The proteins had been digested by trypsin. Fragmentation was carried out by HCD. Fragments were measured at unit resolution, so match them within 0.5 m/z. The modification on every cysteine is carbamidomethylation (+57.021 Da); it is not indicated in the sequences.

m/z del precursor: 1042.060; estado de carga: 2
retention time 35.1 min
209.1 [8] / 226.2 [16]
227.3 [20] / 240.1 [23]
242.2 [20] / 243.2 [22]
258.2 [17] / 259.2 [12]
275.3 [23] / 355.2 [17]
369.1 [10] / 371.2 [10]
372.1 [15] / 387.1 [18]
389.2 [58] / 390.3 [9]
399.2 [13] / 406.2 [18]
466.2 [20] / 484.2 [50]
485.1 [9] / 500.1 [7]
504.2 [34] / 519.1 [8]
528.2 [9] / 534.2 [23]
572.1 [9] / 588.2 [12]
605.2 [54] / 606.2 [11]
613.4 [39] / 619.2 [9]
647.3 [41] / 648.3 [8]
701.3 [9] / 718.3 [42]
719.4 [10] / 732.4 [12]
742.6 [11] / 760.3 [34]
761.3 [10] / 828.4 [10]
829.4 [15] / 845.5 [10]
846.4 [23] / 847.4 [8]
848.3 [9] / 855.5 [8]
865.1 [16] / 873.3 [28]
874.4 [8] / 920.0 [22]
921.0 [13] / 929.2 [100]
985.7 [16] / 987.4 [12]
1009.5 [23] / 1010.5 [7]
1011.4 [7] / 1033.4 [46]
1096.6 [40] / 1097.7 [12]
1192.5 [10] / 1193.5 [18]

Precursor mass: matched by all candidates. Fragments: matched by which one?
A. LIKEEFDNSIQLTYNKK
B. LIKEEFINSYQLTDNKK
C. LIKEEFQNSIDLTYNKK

Which one? B, LIKEEFINSYQLTDNKK. Tally of matched b and y ions: 13 for A, 20 for B and 11 for C.

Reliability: very high
Assigned peaks: [(209.1, "b2-H2O"), (227.3, "b2"), (258.2, "y2-NH3"), (275.3, "y2"), (355.2, "b3"), (371.2, "y3-H2O"), (372.1, "y3-NH3"), (389.2, "y3"), (390.3, "y3 M+1"), (466.2, "b4-H2O"), (484.2, "b4"), (485.1, "b4 M+1"), (504.2, "y4"), (588.2, "y5-NH3"), (605.2, "y5"), (606.2, "y5 M+1"), (613.4, "b5"), (701.3, "y6-NH3"), (718.3, "y6"), (719.4, "y6 M+1"), (732.4, "a6"), (760.3, "b6"), (761.3, "b6 M+1"), (828.4, "y7-H2O"), (829.4, "y7-NH3"), (845.5, "a7"), (846.4, "y7"), (847.4, "y7 M+1"), (855.5, "b7-H2O"), (865.1, "y14++"), (873.3, "b7"), (874.4, "b7 M+1"), (929.2, "y15++"), (985.7, "y16++"), (987.4, "b8"), (1009.5, "y8"), (1010.5, "y8 M+1"), (1033.4, "prec-H2O++"), (1096.6, "y9"), (1097.7, "y9 M+1"), (1192.5, "y10-H2O"), (1193.5, "y10-NH3")]